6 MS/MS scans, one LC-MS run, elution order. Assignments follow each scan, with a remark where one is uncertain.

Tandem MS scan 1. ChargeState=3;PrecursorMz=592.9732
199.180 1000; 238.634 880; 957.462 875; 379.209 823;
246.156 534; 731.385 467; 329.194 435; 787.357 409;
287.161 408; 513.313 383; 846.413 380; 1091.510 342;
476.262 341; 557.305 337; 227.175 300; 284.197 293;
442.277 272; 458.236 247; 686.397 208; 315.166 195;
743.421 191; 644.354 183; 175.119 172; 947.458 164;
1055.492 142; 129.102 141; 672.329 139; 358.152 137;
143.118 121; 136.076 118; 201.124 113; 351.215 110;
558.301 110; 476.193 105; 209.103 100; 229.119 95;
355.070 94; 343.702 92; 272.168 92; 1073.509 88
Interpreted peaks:
- 175.119: y1+ +R
- 329.194: y3+ +GP
- 442.277: y4+ +L
- 513.313: y5+ +A
- 644.354: y6+ +M
- 731.385: y7+ +S
- 846.413: y8+ +D
- 947.458: y9+ +T
- 1091.510: y11+ +GS
- 209.103: b2+ +HA
- 379.209: b4+ +GL
- 476.262: b5+ +P
- 238.634: b5++
- 287.161: b6++ +P
- 686.397: b7+ +L
- 343.702: b7++
- 743.421: b8+ +G
- 1073.509: y11-H2O+
- 351.215: a4+
Top hit: HAGLPPLGSTDSMALGPR
Match confidence: very high, 99%
Mods: none
Calculated mass: 1775.8989 Da
Explained intensity: 52%
Bond coverage: 14 of 17
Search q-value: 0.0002
From protein: Multidrug and toxin extrusion protein (SLC47A2, A0A3Q1MWZ9)

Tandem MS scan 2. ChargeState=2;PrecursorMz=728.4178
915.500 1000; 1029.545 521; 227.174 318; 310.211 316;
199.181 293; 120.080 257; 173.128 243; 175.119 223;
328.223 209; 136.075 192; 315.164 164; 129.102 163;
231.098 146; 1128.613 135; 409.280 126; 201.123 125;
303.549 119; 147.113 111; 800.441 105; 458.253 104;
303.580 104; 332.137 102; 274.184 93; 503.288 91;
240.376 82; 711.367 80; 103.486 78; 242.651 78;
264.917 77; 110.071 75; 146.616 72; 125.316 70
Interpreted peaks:
- 175.119: y1+ +R
- 274.184: y2+ +V
- 503.288: y4+ +TQ
- 915.500: y7+ +PW(ox)L
- 458.253: y7++
- 1029.545: y8+ +N
- 1128.613: y9+ +V
- 227.174: b2+ +LL
- 328.223: b3+ +T
- 800.441: y6-H2O+
- 310.211: b3-H2O+
- 409.280: b4-H2O+
- 199.181: a2+
- 173.128: int TV-CO
- 201.123: int TV
- 315.164: int TVN
Top hit: LLTVNPW(ox)LTQVR
Match confidence: moderate, 65%
Runners-up: LLTVNP(ox)WLTQVR, very low, 10%; something else, very low, 25%
The site of the modification is ambiguous.

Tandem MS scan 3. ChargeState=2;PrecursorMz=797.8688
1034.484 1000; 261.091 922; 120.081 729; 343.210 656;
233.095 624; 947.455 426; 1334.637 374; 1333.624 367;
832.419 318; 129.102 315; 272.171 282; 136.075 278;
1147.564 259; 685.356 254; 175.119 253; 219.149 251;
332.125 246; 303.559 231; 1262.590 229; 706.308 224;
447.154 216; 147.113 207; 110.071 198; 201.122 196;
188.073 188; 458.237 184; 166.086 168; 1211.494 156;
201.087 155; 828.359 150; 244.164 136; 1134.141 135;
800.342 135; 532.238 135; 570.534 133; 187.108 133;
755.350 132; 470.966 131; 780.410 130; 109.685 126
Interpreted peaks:
- 175.119: y1+ +R
- 272.171: y2+ +P
- 343.210: y3+ +A
- 458.237: y4+ +D
- 685.356: y6+ +NI
- 832.419: y7+ +F
- 947.455: y8+ +D
- 1034.484: y9+ +S
- 1147.564: y10+ +L
- 1262.590: y11+ +D
- 1333.624: y12+ +A
- 261.091: b2+ +ME
- 332.125: b3+ +A
- 447.154: b4+ +D
- 233.095: a2+
- 201.087: int EA
- 201.122: int LS
- 120.081: imm(F)
- 1334.637: y12+ M+1
Top hit: MEADLSDFNIDAPR isolated at M+1
Match confidence: very high, 99%
Mods: none
Calculated mass: 1592.7141 Da
Explained intensity: 68%
Bond coverage: 11 of 13
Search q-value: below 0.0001
From protein: Sideroflexin-2 (SFXN2, Q5EA43)

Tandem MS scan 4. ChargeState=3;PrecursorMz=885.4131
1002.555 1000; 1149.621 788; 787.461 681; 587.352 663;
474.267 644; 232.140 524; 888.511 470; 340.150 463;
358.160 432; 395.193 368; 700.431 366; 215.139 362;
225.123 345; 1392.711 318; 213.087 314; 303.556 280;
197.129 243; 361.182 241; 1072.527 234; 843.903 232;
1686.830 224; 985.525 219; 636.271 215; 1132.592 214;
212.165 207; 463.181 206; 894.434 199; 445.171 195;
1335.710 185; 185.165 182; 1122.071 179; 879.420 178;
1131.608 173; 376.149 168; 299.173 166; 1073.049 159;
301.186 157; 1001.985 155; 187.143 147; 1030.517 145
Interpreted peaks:
- 232.140: y2+ +GR
- 361.182: y3+ +E
- 474.267: y4+ +L
- 587.352: y5+ +I
- 700.431: y6+ +L
- 787.461: y7+ +S
- 888.511: y8+ +T
- 1002.555: y9+ +N
- 1149.621: y10+ +F
- 1335.710: y11+ +W
- 1392.711: y12+ +G
- 358.160: b3+ +ELD
- 636.271: b5+ +MF
- 985.525: y9-NH3+
- 1131.608: y10-H2O+
- 1132.592: y10-NH3+
- 894.434: y15-H2O++
- 225.123: b2-H2O+
- 340.150: b3-H2O+
- 215.139: a2+
- 213.087: int PD
- 376.149: int PDY
- 463.181: int PDYS
Top hit: ELDMFPDYSYGWFNTSLILEGR isolated at M+1
Match confidence: very high, 99%
Mods: none
Calculated mass: 2652.2206 Da
Explained intensity: 73%
Bond coverage: 13 of 21
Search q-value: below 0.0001
From protein: D-amino acid oxidase (DAO, A0AAA9TVT1)

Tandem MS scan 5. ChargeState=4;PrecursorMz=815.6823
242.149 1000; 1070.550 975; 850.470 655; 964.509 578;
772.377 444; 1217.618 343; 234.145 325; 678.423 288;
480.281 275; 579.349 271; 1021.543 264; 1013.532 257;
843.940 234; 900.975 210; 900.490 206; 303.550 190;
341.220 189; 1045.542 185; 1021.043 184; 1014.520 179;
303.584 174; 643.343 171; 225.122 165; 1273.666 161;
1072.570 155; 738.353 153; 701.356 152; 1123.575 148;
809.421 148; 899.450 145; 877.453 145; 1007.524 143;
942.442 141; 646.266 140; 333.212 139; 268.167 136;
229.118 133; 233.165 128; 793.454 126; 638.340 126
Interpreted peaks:
- 234.145: y2+ +SK
- 333.212: y3+ +V
- 480.281: y4+ +F
- 579.349: y5+ +V
- 678.423: y6+ +V
- 793.454: y7+ +D
- 850.470: y8+ +G
- 1013.532: y9+ +Y
- 1070.550: y10+ +G
- 1217.618: y11+ +F
- 1123.575: y19++
- 242.149: b2+ +IQ
- 341.220: b3+ +V
- 964.509: b16++
- 643.343: b16+++
- 1021.043: b17++ +L
- 225.122: b2-NH3+
- 229.118: int VE
- 1021.543: b17++ M+1
Top hit: IQVSVEVEKPREELYQLFGYGDVVFVSK isolated at M+2
Match confidence: very high, 98%
Mods: none
Calculated mass: 3256.7020 Da
Explained intensity: 64%
Bond coverage: 14 of 27
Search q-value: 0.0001
From protein: Ketohexokinase (Fructokinase) (KHK, Q0II75)

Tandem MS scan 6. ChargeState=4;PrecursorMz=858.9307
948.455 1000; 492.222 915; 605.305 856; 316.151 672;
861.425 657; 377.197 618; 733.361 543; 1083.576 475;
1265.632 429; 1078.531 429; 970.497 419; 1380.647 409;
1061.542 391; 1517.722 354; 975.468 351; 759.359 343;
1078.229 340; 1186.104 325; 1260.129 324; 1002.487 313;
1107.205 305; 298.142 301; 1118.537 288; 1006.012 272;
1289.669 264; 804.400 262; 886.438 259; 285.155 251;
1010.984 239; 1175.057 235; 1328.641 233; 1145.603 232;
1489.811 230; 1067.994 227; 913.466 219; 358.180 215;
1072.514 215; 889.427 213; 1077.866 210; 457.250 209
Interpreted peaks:
- 377.197: y3+ +MAR
- 492.222: y4+ +D
- 605.305: y5+ +I
- 733.361: y6+ +Q
- 804.400: y7+ +A
- 861.425: y8+ +G
- 948.455: y9+ +S
- 1061.542: y10+ +L
- 1265.632: y12+ +GF
- 1380.647: y13+ +D
- 1517.722: y14+ +H
- 759.359: y14++
- 889.427: y16++ +FL
- 975.468: y18++ +GD
- 1010.984: y19++ +A
- 1067.994: y20++ +N
- 1118.537: y21++ +T
- 1175.057: y22++ +L
- 1260.129: y24++ +GI
- 1328.641: y25++ +H
- 1077.866: y30+++
- 316.151: b3+ +LSD
- 913.466: b8+
- 457.250: b8++
- 970.497: b9+ +G
- 1083.576: b10+ +I
- 1186.104: b22++
- 358.180: y6-H2O++
- 1002.487: y19-NH3++
- 298.142: b3-H2O+
Top hit: LSDLYALHGILTNAGDFLHDGFLSGAQIDMAR isolated at M+1
Match confidence: very high, 99%
Mods: none
Calculated mass: 3430.6980 Da
Explained intensity: 81%
Bond coverage: 22 of 31
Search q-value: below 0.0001
From protein: Acyl-coenzyme A oxidase (ACOX2, A0AAA9TCA5)

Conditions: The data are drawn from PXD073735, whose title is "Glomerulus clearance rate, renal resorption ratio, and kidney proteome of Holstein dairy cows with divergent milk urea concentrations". The sample was prepared from Bos taurus. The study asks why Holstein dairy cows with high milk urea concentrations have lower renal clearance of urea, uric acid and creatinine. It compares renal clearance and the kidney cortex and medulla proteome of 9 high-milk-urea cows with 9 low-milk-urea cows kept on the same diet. The protein sample was treated with trypsin for digestion. The experiment used Q Exactive HF as its mass spectrometer.